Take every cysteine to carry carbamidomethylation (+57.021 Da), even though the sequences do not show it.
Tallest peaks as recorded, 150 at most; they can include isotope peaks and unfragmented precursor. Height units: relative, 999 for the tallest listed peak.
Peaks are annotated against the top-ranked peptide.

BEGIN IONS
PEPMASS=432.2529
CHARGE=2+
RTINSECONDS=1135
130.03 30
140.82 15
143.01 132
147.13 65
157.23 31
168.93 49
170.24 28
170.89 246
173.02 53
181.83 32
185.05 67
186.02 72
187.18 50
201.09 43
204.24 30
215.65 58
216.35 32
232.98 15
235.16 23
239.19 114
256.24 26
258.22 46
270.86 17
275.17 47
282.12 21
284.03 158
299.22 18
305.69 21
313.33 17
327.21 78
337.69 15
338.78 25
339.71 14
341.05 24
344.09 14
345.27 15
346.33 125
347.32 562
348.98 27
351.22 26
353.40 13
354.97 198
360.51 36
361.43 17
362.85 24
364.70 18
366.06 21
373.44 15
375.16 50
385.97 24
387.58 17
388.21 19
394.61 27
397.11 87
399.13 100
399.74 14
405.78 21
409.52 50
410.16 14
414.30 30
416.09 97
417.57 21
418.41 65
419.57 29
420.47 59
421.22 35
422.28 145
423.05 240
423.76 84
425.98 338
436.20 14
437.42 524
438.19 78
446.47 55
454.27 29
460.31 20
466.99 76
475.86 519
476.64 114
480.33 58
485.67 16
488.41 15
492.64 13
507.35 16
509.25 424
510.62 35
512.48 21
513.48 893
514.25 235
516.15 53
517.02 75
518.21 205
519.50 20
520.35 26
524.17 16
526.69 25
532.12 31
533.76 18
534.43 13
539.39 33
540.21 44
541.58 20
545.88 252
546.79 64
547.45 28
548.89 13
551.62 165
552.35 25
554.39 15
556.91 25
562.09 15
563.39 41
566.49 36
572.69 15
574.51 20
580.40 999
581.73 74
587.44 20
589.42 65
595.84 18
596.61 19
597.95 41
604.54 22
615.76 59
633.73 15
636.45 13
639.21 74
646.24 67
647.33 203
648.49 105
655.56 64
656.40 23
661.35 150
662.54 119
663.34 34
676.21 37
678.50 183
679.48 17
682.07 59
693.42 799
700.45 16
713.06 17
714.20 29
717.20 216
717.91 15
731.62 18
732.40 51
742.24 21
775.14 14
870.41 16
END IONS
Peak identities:
- a2, 143.01
- y1, 147.13
- b2, 170.89
- y2, 275.17
- b3, 284.03
- y3, 346.33
- y6(2+), 347.32
- b4, 354.97
- prec-H2O(2+), 423.05
- y4, 509.25
- b5, 518.21
- y5, 580.40
- y6, 693.42
- b7, 717.20
Putative peptide: GLIAYAQK
Match probability: 0.99
PTMs: none; Elemental formula: C40H66N10O11; Theoretical neutral mass: 862.4913 Da; Precursor error: -0.0 ppm; Intensity explained: 35%; Bonds covered: 6 of 7; From protein: ATP synthase subunit alpha (atpA_2, A0A1F2PFK5); Order taken from the database: G1-L2

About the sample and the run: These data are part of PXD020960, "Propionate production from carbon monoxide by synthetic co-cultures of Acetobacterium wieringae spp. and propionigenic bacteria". Species listed for the study: Acetobacterium wieringae and Anaerotignum neopropionicum DSM 3847. The study asks how a synthetic co-culture of the carboxydotrophic acetogen Acetobacterium wieringae strain JM and the propionigenic Anaerotignum neopropionicum converts carbon monoxide into propionate. Co-cultures grown on CO with acetate were sampled for proteomics at the acetogenic phase (day 4) and at later propionigenic phases (days 11 and 15); gel lanes were cut into slices and measured separately. Recorded for this sample: strain: Acetobacterium wieringae strain JM + Anaerotignum neopropionicum DSM 3847; material: cell pellet; treatment: carbon monoxide with 20 mM acetate; medium: basal medium with 1 mM formate, 0.1 g/L yeast extract, 20 mM acetate, CO/N2/CO2 (50:30:20) headspace; time: day 4; extract: SDS lysate, in-gel trypsin digest; fraction: gel slice 2. Cleaved with trypsin. Note that the data were acquired on LTQ Orbitrap with CID fragmentation. Fragment masses are of low resolution, good to about 0.5 m/z.